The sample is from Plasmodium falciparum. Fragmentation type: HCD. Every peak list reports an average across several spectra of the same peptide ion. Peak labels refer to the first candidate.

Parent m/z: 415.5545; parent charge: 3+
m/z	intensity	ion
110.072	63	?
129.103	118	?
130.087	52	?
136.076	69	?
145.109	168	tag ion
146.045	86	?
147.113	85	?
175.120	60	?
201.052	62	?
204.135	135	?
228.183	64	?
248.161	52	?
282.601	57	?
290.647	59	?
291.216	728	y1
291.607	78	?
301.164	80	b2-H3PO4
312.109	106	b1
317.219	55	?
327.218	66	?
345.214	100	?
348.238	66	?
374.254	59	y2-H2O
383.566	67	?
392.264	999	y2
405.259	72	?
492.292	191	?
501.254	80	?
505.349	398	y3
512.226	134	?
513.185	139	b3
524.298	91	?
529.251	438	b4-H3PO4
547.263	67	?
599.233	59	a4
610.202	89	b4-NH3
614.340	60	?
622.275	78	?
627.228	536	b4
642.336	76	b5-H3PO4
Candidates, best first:
  (+144.10)-S(+79.97)SNNIITK(+144.10) [medium]
  (+144.10)-SS(+79.97)NNIITK(+144.10) [very low]
The doubt is over which residue is modified.